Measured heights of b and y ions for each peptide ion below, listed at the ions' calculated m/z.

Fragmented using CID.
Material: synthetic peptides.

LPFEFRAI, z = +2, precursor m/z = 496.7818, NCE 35
211.144|24.0 [b_2]
358.213|2.0 [b_3]
359.240|2.0 [y_3]
391.713|8.0 [y_6(2+)]
395.716|2.0 [b_6(2+)]
431.235|30.0 [b_7(2+)]
440.240|100.0 [y_7(2+)]
487.255|28.0 [b_4]
506.309|10.0 [y_4]
635.351|7.0 [y_5]
782.420|43.0 [y_6]
861.462|12.0 [b_7]
879.472|6.0 [y_7]

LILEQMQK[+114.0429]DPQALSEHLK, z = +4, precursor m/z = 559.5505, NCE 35
199.132|5.0 [y_3(2+)]
227.175|4.0 [b_2]
503.267|1.0 [y_12(3+)]
511.785|4.0 [y_9(2+)]
589.633|2.0 [y_14(3+)]
607.316|1.0 [b_9(2+)]
613.330|2.0 [y_5]
632.648|3.0 [y_15(3+)]
670.342|100.0 [y_16(3+)]
690.367|2.0 [y_11(2+)]
708.037|4.0 [y_17(3+)]
726.414|1.0 [y_6]
755.390|1.0 [b_12(2+)]
883.946|1.0 [y_14(2+)]

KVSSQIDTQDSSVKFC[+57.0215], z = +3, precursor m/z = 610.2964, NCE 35
179.048|10.0 [y_1]
228.171|3.3 [b_2]
265.650|3.3 [b_5(2+)]
315.203|6.7 [b_3]
322.192|3.3 [b_6(2+)]
326.117|33.3 [y_2]
364.176|6.7 [y_6(2+)]
379.706|3.3 [b_7(2+)]
402.235|6.7 [b_4]
421.689|16.7 [y_7(2+)]
430.230|18.3 [b_8(2+)]
454.212|58.3 [y_3]
485.719|51.7 [y_8(2+)]
494.259|45.0 [b_9(2+)]
530.293|25.0 [b_5]
536.242|28.3 [y_9(2+)]
551.772|95.0 [b_10(2+)]
553.280|100.0 [y_4]
593.756|53.3 [y_10(2+)]
595.288|81.7 [b_11(2+)]
638.804|31.7 [b_12(2+)]
640.312|80.0 [y_5]
643.377|46.7 [b_6]
650.298|13.3 [y_11(2+)]
688.339|28.3 [b_13(2+)]
714.327|8.3 [y_12(2+)]
727.344|71.7 [y_6]
752.386|40.0 [b_14(2+)]
757.843|8.3 [y_13(2+)]
758.404|38.3 [b_7]
801.359|8.3 [y_14(2+)]
825.920|90.0 [b_15(2+)]
842.371|81.7 [y_7]
850.893|11.7 [y_15(2+)]
859.452|23.3 [b_8]
970.430|6.7 [y_8]
987.511|13.3 [b_9]
1102.537|3.3 [b_10]
1186.505|3.3 [y_10]
1375.670|5.0 [b_13]

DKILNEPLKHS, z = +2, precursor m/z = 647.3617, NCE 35
243.109|17.8 [y_2]
244.129|9.6 [b_2]
355.695|2.7 [y_6(2+)]
357.213|15.1 [b_3]
371.204|8.2 [y_3]
462.263|2.7 [b_8(2+)]
469.259|4.1 [y_8(2+)]
470.297|15.1 [b_4]
484.288|4.1 [y_4]
525.801|16.4 [y_9(2+)]
526.311|8.2 [b_9(2+)]
581.341|42.5 [y_5]
584.340|6.8 [b_5]
589.848|56.2 [y_10(2+)]
594.840|100.0 [b_10(2+)]
710.383|6.8 [y_6]
713.383|13.7 [b_6]
810.436|2.7 [b_7]
824.426|21.9 [y_7]
923.520|13.7 [b_8]
937.510|37.0 [y_8]
1050.594|17.8 [y_9]
1051.615|54.8 [b_9]

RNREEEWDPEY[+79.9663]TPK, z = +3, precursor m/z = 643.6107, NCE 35
244.166|1.0 [y_2]
343.172|3.0 [b_5(2+)]
345.213|3.0 [y_3]
407.673|6.0 [y_6(2+)]
500.733|4.0 [b_7(2+)]
558.247|100.0 [b_8(2+)]
588.243|2.0 [y_4]
606.773|2.0 [b_9(2+)]
622.747|2.0 [y_9(2+)]
671.295|3.0 [b_10(2+)]
792.809|3.0 [b_11(2+)]
814.380|28.0 [b_6]
829.840|1.0 [y_12(2+)]
843.333|5.0 [b_12(2+)]
929.365|2.0 [y_7]
1115.486|4.0 [b_8]

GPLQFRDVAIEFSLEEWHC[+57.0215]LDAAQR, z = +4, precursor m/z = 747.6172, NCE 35
374.215|3.0 [y_3]
396.224|2.0 [b_4]
445.252|8.0 [y_4]
457.248|4.0 [b_8(2+)]
485.730|7.0 [y_8(2+)]
492.767|15.0 [b_9(2+)]
538.916|1.0 [y_13(3+)]
543.293|2.0 [b_5]
549.309|20.0 [b_10(2+)]
560.279|8.0 [y_5]
578.769|17.0 [y_9(2+)]
587.939|10.0 [y_14(3+)]
613.830|34.0 [b_11(2+)]
630.953|6.0 [y_15(3+)]
643.291|15.0 [y_10(2+)]
668.648|9.0 [y_16(3+)]
673.363|8.0 [y_6]
687.364|23.0 [b_12(2+)]
692.327|3.0 [y_17(3+)]
699.394|9.0 [b_6]
707.812|42.0 [y_11(2+)]
719.025|5.0 [b_18(3+)]
725.349|4.0 [y_18(3+)]
730.880|15.0 [b_13(2+)]
764.354|38.0 [y_12(2+)]
772.369|2.0 [b_19(3+)]
787.422|9.0 [b_14(2+)]
807.870|64.0 [y_13(2+)]
810.063|5.0 [b_20(3+)]
814.421|3.0 [b_7]
815.725|3.0 [y_20(3+)]
833.393|4.0 [y_7]
848.406|6.0 [b_21(3+)]
851.944|8.0 [b_15(2+)]
864.748|8.0 [y_21(3+)]
872.085|6.0 [b_22(3+)]
881.404|100.0 [y_14(2+)]
895.764|1.0 [b_23(3+)]
907.434|11.0 [y_22(3+)]
913.489|7.0 [b_8]
916.465|7.0 [b_16(2+)]
938.450|6.0 [b_24(3+)]
945.129|3.0 [y_23(3+)]
945.926|75.0 [y_15(2+)]
970.452|4.0 [y_8]
984.526|19.0 [b_9]
1002.468|24.0 [y_16(2+)]
1009.505|4.0 [b_17(2+)]
1037.986|14.0 [y_17(2+)]
1087.520|1.0 [y_18(2+)]
1097.610|8.0 [b_10]
1145.034|1.0 [y_19(2+)]
1156.532|1.0 [y_9]
1158.049|2.0 [b_19(2+)]
1226.653|3.0 [b_11]

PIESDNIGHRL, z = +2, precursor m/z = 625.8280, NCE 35
211.144|13.0 [b_2]
288.203|11.1 [y_2]
298.187|5.6 [y_5(2+)]
340.187|13.0 [b_3]
355.209|5.6 [y_6(2+)]
412.722|5.6 [y_7(2+)]
425.262|16.7 [y_3]
427.219|11.1 [b_4]
456.238|3.7 [y_8(2+)]
482.283|53.7 [y_4]
520.760|51.9 [y_9(2+)]
542.246|37.0 [b_5]
560.281|94.4 [b_10(2+)]
577.302|100.0 [y_10(2+)]
595.367|72.2 [y_5]
656.289|1.9 [b_6]
709.410|38.9 [y_6]
769.373|18.5 [b_7]
824.437|14.8 [y_7]
826.394|1.9 [b_8]
911.469|37.0 [y_8]
963.453|11.1 [b_9]
1040.512|66.7 [y_9]
1119.554|3.7 [b_10]

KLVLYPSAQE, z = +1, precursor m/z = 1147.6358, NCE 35
341.255|2.0 [b_3]
347.156|1.0 [y_3]
454.339|3.0 [b_4]
531.241|79.0 [y_5]
617.402|100.0 [b_5]
694.304|56.0 [y_6]
714.455|6.0 [b_6]
801.487|10.0 [b_7]
807.388|11.0 [y_7]
872.524|64.0 [b_8]
906.457|4.0 [y_8]
1000.583|82.0 [b_9]
1019.541|6.0 [y_9]

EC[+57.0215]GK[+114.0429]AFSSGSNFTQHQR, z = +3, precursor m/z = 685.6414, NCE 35
220.622|1.0 [y_3(2+)]
290.081|1.0 [b_2]
303.178|5.0 [y_2]
330.642|1.0 [b_5(2+)]
335.175|1.0 [y_5(2+)]
408.709|3.0 [y_6(2+)]
440.236|9.0 [y_3]
465.731|4.0 [y_7(2+)]
509.247|4.0 [y_8(2+)]
519.719|2.0 [b_9(2+)]
537.757|10.0 [y_9(2+)]
563.235|3.0 [b_10(2+)]
568.295|9.0 [y_4]
581.273|11.0 [y_10(2+)]
589.240|24.0 [b_4]
620.257|5.0 [b_11(2+)]
624.789|34.0 [y_11(2+)]
660.277|27.0 [b_5]
669.343|13.0 [y_5]
698.324|47.0 [y_12(2+)]
733.842|100.0 [y_13(2+)]
744.315|2.0 [b_13(2+)]
807.345|1.0 [b_6]
808.344|3.0 [b_14(2+)]
816.411|6.0 [y_6]
854.911|4.0 [y_14(2+)]
876.873|5.0 [b_15(2+)]
883.422|17.0 [y_15(2+)]
894.377|3.0 [b_7]
930.454|2.0 [y_7]
940.903|4.0 [b_16(2+)]
963.437|3.0 [y_16(2+)]
981.409|1.0 [b_8]
1074.508|1.0 [y_9]

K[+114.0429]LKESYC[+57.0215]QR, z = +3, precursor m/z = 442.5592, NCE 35
175.119|7.0 [y_1]
232.108|12.0 [y_3(2+)]
242.666|1.0 [b_3(2+)]
303.178|30.0 [y_2]
307.187|8.0 [b_4(2+)]
313.639|21.0 [y_4(2+)]
350.703|19.0 [b_5(2+)]
356.229|11.0 [b_2]
357.155|11.0 [y_5(2+)]
432.235|31.0 [b_6(2+)]
463.208|100.0 [y_3]
484.324|10.0 [b_3]
485.724|25.0 [y_7(2+)]
512.250|21.0 [b_7(2+)]
542.266|29.0 [y_8(2+)]
576.279|9.0 [b_8(2+)]
613.367|9.0 [b_4]
626.271|21.0 [y_4]
700.399|12.0 [b_5]
713.304|8.0 [y_5]
842.346|2.0 [y_6]
863.462|4.0 [b_6]

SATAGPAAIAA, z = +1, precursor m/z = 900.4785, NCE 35
513.303|5.4 [y_6]
556.273|3.2 [b_7]
570.325|18.3 [y_7]
627.310|21.5 [b_8]
641.362|10.8 [y_8]
740.394|100.0 [b_9]
742.409|11.8 [y_9]
811.431|62.4 [b_10]

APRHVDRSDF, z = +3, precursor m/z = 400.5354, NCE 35
166.086|20.0 [y_1]
231.632|34.3 [b_4(2+)]
281.113|11.4 [y_2]
325.198|5.7 [b_3]
338.680|11.4 [b_6(2+)]
369.674|37.1 [y_6(2+)]
416.730|5.7 [b_7(2+)]
438.204|14.3 [y_7(2+)]
460.246|2.9 [b_8(2+)]
462.257|100.0 [b_4]
516.255|20.0 [y_8(2+)]
517.760|85.7 [b_9(2+)]
524.246|14.3 [y_4]
564.781|62.8 [y_9(2+)]
639.273|65.7 [y_5]
738.342|20.0 [y_6]

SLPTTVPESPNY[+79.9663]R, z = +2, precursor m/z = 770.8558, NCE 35
399.224|3.0 [b_4]
471.689|1.0 [y_7(2+)]
500.271|2.0 [b_5]
599.340|26.0 [b_6]
629.244|2.0 [y_4]
670.798|62.0 [y_11(2+)]
696.393|1.0 [b_7]
716.276|5.0 [y_5]
727.340|2.0 [y_12(2+)]
825.435|1.0 [b_8]
942.372|100.0 [y_7]
1041.440|5.0 [y_8]
1142.488|2.0 [y_9]